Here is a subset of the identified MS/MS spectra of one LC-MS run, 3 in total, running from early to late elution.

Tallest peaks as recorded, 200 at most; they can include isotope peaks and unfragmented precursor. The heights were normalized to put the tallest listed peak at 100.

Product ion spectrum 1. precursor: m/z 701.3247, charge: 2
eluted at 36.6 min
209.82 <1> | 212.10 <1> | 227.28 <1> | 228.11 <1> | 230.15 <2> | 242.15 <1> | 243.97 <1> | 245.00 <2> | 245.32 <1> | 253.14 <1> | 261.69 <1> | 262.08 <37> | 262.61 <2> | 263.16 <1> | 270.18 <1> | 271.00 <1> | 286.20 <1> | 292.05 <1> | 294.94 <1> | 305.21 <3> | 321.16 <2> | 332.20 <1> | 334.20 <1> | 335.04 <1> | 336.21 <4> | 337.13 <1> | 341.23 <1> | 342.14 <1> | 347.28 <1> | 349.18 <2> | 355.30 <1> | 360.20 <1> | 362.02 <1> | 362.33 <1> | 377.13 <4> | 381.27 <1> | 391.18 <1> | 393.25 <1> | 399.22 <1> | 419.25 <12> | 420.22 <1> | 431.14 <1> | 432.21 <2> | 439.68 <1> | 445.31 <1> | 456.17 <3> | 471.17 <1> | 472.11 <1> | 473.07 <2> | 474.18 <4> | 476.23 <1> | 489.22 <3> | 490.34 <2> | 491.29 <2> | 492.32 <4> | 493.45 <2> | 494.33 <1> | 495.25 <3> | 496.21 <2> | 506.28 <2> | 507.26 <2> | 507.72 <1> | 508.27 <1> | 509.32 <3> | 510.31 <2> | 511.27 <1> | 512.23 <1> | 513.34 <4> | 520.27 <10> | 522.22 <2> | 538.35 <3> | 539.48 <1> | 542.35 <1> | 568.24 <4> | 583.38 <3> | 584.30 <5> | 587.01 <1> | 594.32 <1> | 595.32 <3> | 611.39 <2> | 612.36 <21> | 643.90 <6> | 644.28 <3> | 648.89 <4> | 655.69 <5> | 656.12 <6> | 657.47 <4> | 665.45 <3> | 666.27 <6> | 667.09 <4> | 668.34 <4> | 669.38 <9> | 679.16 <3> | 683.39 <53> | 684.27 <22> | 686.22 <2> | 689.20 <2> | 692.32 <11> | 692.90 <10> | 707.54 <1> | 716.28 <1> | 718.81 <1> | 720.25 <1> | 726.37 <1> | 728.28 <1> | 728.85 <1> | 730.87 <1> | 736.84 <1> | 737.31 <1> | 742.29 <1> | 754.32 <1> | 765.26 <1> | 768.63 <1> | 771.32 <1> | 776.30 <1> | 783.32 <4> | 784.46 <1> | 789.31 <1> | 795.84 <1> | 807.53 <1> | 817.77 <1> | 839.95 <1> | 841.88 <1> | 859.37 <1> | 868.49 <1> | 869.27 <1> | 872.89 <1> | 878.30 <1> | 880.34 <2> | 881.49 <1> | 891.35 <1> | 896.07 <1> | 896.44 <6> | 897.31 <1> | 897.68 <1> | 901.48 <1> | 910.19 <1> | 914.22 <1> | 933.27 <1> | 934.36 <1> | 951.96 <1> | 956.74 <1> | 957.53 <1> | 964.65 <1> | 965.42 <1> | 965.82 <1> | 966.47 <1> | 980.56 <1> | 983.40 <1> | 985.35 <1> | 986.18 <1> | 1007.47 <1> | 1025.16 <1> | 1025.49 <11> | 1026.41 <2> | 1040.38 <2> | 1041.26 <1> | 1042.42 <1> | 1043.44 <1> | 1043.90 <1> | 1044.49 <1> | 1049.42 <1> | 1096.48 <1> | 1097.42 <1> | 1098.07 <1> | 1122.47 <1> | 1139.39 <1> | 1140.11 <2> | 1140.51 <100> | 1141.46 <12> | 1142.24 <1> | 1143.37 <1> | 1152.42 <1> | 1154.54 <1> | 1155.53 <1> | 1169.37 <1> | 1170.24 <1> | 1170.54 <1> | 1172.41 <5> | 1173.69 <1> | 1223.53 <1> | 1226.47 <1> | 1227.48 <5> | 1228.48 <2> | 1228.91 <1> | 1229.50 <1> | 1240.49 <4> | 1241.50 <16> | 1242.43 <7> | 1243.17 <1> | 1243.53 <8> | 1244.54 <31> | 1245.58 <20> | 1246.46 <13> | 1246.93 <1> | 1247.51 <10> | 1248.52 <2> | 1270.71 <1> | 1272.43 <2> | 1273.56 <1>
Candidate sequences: {"[TMTpro]-GC[Carbamidomethyl]C[Carbamidomethyl]TIEDSR": "99%"}
Fragment matches: 1140.51 = b7, 262.08 = y2, 1141.46 = b7 13C, 1025.49 = b6, 692.32 = precursor-18(2+), 896.44 = b5, 1227.48 = b8, 377.13 = y3, 783.32 = b4, 489.22 = y4-17, 880.34 = y7, 522.22 = b2, 1026.41 = b6 13C, 1228.48 = b8 13C, 881.49 = y7 13C, 897.31 = b5 13C, 784.46 = b4 13C

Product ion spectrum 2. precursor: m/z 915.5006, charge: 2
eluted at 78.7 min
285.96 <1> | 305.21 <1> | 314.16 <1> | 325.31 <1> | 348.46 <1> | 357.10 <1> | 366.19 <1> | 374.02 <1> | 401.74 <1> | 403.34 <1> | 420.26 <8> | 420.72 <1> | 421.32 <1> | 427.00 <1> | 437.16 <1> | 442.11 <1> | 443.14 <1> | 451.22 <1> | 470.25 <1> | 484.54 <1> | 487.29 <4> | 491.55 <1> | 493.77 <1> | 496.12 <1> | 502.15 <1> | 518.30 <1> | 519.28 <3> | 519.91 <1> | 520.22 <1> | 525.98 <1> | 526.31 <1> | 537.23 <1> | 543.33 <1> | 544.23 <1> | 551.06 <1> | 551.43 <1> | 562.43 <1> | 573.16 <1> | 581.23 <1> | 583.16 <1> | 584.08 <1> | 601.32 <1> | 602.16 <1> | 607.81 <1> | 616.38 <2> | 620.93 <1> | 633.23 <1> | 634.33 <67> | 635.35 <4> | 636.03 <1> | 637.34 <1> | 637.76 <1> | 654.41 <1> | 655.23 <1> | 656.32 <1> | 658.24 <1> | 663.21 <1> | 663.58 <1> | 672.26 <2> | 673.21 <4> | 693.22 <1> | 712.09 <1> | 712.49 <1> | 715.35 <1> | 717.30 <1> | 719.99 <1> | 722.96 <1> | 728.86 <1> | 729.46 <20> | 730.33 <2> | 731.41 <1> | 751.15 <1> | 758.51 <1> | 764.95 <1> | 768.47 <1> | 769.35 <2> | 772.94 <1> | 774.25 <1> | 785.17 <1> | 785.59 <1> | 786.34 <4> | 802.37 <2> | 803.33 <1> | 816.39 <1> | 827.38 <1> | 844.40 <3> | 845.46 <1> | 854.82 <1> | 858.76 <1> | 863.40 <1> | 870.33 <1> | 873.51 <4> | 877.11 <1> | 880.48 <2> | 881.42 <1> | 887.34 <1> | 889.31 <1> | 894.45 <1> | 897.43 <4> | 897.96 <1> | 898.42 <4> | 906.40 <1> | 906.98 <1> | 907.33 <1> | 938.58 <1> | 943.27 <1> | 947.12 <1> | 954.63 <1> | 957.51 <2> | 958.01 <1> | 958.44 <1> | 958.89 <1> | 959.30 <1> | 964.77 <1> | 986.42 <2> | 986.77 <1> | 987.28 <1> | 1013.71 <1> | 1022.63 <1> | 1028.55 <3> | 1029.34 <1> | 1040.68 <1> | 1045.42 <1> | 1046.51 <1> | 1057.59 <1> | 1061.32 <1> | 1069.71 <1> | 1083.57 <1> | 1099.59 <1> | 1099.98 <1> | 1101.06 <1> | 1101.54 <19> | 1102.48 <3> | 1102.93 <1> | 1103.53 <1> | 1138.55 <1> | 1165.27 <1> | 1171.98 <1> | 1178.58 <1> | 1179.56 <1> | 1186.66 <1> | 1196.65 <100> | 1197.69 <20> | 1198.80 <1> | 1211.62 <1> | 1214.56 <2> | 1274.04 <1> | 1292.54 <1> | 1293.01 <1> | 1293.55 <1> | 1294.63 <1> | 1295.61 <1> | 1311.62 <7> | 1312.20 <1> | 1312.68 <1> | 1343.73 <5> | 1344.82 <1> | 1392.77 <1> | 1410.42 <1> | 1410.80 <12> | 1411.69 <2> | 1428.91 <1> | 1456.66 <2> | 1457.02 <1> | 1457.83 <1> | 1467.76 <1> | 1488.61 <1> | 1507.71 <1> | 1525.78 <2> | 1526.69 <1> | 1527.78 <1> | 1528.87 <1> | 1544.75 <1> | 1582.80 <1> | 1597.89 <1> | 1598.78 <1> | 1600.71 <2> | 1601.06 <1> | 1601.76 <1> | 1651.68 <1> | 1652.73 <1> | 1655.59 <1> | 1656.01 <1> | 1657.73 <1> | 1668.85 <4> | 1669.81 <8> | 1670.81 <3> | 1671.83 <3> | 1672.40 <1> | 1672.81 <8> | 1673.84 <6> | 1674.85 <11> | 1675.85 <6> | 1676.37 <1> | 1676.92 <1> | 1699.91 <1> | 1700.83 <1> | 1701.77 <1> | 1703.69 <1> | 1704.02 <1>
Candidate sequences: {"[TMTpro]-DVDPAALDLELAQR": "99%"}
Fragment matches: 1196.65 = y11, 634.33 = b3, 1197.69 = y11 13C, 729.46 = y6, 1101.54 = b8, 1410.80 = y13, 420.26 = b1, 1311.62 = y12, 1343.73 = b10, 873.51 = b6, 487.29 = y4, 635.35 = b3 13C, 1028.55 = y9, 844.40 = y7, 519.28 = b2, 1102.48 = b8 13C, 986.42 = b7, 1456.66 = b11, 1411.69 = y13 13C, 730.33 = y6 13C, 1344.82 = b10 13C, 845.46 = y7 13C

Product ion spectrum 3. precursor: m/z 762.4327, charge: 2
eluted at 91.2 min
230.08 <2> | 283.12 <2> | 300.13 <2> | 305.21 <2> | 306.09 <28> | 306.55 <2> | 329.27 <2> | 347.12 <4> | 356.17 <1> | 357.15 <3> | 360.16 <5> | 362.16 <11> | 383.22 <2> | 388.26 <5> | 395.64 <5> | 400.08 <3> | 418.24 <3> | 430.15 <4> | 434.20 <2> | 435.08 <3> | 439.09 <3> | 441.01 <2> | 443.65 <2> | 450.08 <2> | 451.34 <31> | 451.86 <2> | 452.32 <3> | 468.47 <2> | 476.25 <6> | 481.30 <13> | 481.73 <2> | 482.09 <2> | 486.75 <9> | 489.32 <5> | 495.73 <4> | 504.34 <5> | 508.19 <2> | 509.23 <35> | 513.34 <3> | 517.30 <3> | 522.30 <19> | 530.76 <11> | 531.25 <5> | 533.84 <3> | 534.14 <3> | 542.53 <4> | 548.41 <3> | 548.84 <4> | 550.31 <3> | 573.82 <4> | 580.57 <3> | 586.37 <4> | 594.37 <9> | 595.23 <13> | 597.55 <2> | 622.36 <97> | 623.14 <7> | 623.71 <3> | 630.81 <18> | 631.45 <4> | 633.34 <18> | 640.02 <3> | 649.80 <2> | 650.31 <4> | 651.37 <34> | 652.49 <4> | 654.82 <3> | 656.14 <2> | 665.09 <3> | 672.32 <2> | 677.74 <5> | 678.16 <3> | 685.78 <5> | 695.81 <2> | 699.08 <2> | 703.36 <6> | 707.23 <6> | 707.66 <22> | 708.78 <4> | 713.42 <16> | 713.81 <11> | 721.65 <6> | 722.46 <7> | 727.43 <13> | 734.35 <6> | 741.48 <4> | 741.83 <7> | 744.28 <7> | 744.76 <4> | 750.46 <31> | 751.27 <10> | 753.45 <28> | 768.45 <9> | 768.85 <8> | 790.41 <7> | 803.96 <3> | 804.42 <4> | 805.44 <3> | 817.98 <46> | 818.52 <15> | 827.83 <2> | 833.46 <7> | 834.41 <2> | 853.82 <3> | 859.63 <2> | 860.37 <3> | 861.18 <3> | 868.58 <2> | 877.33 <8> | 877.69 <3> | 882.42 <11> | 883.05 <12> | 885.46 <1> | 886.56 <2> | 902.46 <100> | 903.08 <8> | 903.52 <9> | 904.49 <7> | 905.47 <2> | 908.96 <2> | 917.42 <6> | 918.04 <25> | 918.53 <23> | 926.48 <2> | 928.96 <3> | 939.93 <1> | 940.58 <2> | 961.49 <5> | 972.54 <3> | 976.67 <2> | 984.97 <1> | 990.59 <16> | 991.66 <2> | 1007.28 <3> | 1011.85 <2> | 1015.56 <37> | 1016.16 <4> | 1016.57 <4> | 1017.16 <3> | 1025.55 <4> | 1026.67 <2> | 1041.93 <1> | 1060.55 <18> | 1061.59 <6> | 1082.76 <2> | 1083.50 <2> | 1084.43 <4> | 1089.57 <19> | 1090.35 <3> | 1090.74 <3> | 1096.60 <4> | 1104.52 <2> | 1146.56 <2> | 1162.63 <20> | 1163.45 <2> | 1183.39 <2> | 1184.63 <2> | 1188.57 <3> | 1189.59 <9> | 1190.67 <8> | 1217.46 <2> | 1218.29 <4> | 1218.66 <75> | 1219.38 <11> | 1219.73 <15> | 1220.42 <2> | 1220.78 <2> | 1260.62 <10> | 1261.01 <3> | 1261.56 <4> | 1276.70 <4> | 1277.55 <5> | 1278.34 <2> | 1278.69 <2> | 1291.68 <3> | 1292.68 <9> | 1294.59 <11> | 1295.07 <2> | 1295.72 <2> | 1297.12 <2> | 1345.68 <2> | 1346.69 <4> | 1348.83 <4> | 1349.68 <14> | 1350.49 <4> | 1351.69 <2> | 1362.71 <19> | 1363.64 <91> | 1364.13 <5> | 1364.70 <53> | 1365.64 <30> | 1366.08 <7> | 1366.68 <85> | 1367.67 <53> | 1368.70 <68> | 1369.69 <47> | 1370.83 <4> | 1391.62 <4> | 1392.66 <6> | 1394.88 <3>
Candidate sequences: {"[TMTpro]-GFLPASLVEMR": "99%"}
Fragment matches: 902.46 = y8, 622.36 = b3, 1218.66 = b9, 1015.56 = y9, 509.23 = b2, 753.45 = precursor-18(2+), 306.09 = y2, 1162.63 = y10, 1089.57 = b8, 990.59 = b7, 1349.68 = b10, 481.30 = a2, 362.16 = b1, 594.37 = a3, 790.41 = b5, 734.35 = y6, 1350.49 = b10 13C, 972.54 = b7-18, 534.14 = y4, 435.08 = y3, 1163.45 = y10 13C, 991.66 = b7 13C

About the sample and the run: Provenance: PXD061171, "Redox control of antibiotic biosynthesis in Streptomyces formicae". Material from Streptomyces formicae was analysed. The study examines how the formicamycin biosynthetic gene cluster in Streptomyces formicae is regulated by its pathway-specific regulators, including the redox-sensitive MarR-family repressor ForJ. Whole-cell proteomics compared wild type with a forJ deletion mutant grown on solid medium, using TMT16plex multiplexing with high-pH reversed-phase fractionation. Sample details: material: whole-cell biomass; medium: SFM agar; time: 5 days growth. Digestion protease: trypsin. These are CID spectra acquired on Orbitrap Eclipse. Fragment masses are of low resolution, good to about 0.5 m/z.